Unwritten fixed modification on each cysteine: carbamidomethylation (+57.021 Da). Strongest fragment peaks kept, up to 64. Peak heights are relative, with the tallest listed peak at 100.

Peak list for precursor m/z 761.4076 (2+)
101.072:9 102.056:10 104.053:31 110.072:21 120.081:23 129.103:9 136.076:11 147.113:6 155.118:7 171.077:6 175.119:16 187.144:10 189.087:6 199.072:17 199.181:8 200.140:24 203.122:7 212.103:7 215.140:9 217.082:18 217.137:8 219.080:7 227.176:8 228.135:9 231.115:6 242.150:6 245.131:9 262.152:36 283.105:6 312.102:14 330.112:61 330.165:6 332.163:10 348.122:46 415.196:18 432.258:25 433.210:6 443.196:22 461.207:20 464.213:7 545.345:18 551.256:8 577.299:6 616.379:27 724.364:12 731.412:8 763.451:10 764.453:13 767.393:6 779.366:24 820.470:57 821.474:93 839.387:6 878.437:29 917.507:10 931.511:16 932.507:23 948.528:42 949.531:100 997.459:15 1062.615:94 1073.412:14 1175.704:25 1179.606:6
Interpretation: ESMLLQGFALGLSR
Match probability: 0.99
PTMs: none | Theoretical neutral mass: 1520.8021 Da | Share of listed intensity explained: 46% | Bonds covered: 11 of 13 | Species: Trypanosoma brucei
Fragment matches: 101.072 [Q immonium]; 102.056 [a1]; 104.053 [M immonium]; 120.081 [F immonium]; 175.119 [y1]; 189.087 [a2]; 199.072 [b2-H2O]; 199.181 [internal LL-CO]; 217.082 [b2]; 217.137 [internal ML-CO]; 219.080 [internal SM]; 227.176 [internal LL]; 242.150 [internal LQ]; 245.131 [internal ML]; 262.152 [y2]; 330.112 [b3-H2O]; 332.163 [internal SML]; 348.122 [b3]; 432.258 [y4]; 433.210 [a4]; 443.196 [b4-H2O]; 461.207 [b4]; 545.345 [y5]; 616.379 [y6]; 763.451 [y7]; 820.470 [y8]; 931.511 [y9-NH3]; 948.528 [y9]

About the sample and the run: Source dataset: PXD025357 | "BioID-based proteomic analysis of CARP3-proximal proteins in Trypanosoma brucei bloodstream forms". Sample from Trypanosoma brucei. The sample: material: cells; time: bloodstream form. Digestion: trypsin. The peptides were measured on Q Exactive. Fragments with a clear isotope pattern were recalculated as singly charged ions.